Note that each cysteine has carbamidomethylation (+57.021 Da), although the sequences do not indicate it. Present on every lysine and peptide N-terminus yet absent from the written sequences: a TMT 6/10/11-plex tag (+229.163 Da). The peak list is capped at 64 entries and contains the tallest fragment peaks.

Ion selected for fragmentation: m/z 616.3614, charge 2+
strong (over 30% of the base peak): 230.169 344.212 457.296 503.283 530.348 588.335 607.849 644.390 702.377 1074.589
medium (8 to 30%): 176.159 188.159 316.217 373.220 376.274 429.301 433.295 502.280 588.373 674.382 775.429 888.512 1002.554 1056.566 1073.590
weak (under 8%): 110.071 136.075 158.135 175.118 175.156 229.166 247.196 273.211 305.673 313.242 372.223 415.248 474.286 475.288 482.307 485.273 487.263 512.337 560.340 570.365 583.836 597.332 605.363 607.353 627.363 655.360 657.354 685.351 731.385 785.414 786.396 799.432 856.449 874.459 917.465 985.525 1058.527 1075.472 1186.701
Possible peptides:
- NLMNPGK (confidence 90%)
Formula: C48[13C]8H96N12[15N]2O14S
Error: -6.3 ppm
Matched intensity: 64%
Backbone bonds with an ion: 6 of 6
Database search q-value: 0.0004
Residues whose order the peaks leave open: none
Peak identities:
  530.35 y(3)
  230.17 cleaved tag
  702.38 b(4)
  344.21 b(1)
  457.30 b(2)
  607.85 p-NH3++
  644.39 y(4)
  588.34 b(3)
  376.27 y(1)
  775.43 y(5)
  429.30 a(2)
  888.51 y(6)
  674.38 a(4)
  316.22 a(1)
  433.30 y(2)
  560.34 a(3)
  627.36 y(4)-NH3
  607.35 p-H2O++
  856.45 b(6)
  685.35 b(4)-NH3
  512.34 y(3)-H2O
  799.43 b(5)

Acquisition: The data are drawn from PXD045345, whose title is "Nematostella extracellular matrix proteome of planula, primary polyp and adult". Material from Nematostella vectensis was analysed. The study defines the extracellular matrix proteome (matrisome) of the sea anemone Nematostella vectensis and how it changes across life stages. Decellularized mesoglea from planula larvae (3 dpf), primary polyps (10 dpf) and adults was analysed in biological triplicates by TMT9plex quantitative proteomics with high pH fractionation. The digesting enzyme was trypsin. Mass spectrometer: Q Exactive.